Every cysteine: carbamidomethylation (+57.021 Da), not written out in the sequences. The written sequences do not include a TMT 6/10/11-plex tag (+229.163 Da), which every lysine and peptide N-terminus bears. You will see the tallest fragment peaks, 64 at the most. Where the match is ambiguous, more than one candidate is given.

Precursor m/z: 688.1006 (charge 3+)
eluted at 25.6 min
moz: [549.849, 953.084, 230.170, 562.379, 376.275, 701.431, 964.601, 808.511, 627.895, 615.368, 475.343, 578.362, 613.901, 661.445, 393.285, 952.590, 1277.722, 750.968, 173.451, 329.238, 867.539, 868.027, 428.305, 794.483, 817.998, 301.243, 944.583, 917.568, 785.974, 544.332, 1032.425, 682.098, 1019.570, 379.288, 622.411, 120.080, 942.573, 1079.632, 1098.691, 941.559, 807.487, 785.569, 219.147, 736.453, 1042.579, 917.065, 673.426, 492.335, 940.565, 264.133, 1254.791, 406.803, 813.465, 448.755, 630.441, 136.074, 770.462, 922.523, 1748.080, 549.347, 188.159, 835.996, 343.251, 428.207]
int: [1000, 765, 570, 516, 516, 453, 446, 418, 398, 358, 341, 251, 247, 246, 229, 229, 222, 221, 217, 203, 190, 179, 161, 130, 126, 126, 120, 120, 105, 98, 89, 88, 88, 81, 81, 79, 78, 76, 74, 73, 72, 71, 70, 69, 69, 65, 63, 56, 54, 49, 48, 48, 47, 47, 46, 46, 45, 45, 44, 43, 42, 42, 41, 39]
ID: VVKPTDGVFVSVK
Conf.: near certain, 99%
Modifications: only the fixed ones
Molecular formula: C88[13C]12H167N18[15N]3O24
Calculated mass: 2061.2806 Da
Mass error: -0.3 ppm
Backbone bonds with an ion: 11 of 12
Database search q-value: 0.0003
Precursor neutral mass: 2061.280 Da
Order taken from the database: P4-T5
Assignments: 549.849: b6(2+) | 230.170: intact tag | 562.379: y3 | 376.275: y1 | 701.431: b9(2+) | 964.601: y7 | 808.511: y5 | 627.895: b8(2+) | 475.343: y2 | 578.362: b7(2+) | 661.445: y4 | 393.285: b3(2+) | 1277.722: y10 | 750.968: b10(2+) | 329.238: b1 | 867.539: y12(2+) | 428.305: b2 | 794.483: b11(2+) | 817.998: y11(2+) | 301.243: a1 | 785.974: b11-NH3(2+) | 682.098: precursor-H2O(3+) | 120.080: immonium F | 1079.632: y8 | 1098.691: b6 | 785.569: b3 | 492.335: b5(2+) | 1254.791: b8

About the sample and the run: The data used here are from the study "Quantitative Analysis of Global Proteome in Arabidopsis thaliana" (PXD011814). Taxonomy: Arabidopsis thaliana. Conditions of this sample: material: seedling. The peptides come from proteins digested with trypsin. Run on Q Exactive, fragmented with HCD.